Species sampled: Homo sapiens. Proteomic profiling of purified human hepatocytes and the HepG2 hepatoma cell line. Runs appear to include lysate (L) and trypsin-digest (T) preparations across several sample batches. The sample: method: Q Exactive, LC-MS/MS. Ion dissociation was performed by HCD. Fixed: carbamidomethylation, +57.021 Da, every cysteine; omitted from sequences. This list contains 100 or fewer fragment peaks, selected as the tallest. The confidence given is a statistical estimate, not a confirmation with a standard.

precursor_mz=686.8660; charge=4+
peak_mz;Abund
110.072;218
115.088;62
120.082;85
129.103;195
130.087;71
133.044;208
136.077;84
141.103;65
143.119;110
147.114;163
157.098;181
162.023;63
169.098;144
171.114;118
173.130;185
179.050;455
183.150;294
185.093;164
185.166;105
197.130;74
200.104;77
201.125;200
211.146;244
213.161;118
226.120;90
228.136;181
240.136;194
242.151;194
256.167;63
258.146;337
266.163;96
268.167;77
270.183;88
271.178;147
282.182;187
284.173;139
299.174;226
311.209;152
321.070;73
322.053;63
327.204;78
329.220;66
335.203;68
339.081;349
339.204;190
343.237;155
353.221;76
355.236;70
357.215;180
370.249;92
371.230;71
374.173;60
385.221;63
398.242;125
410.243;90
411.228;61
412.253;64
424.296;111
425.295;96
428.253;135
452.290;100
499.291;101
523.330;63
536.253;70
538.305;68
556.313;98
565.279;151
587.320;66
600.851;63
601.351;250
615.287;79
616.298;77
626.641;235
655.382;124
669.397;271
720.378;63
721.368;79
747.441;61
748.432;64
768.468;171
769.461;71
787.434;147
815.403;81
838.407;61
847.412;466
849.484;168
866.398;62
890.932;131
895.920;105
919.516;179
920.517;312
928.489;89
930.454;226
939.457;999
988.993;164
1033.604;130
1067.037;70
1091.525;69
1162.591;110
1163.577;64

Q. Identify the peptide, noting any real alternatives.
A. ISGLVAAGVVPSPFEHCHVVTTTTHK (prob. 99%)

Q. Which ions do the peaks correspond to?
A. immonium H (110.072), immonium F (120.082), y1-H2O (129.103), y1-NH3 (130.087), immonium C(cam) (133.044), y1 (147.114), a2 (173.130), int AAG (200.104), b2 (201.125), int AGV (228.136), b3-H2O (240.136), int VAA (242.151), int GVV (256.167), b3 (258.146), y2-H2O (266.163), int GLV (270.183), y2 (284.173), int VAAG (299.174), int AGVV (327.204), a4 (343.237), b4-H2O (353.221), int LVAA (355.236), int SGLV (357.215), b4 (371.230), int PFE (374.173), y3 (385.221), b5-H2O (452.290), b6-H2O (523.330), y14^3+ (565.279), y5 (587.320), y16^3+ (626.641), b8 (669.397), b9 (768.468), y7 (787.434), y14-H2O^2+ (838.407), y14^2+ (847.412), y15^2+ (890.932), y16-H2O^2+ (930.454), y16^2+ (939.457), y17^2+ (988.993), b12-H2O (1033.604), y19^2+ (1067.037)

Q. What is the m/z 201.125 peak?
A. m/z 201.125 is due to b2, that is, the first 2 residues (IS), charge 1+.

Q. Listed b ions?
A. b2, b3, b4, b8 and b9.

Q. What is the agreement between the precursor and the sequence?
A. Computed m/z 686.8602, giving +8.5 ppm error.

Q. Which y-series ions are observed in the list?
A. y1, y2, y3, y5, y7, y14, y15, y16, y17 and y19.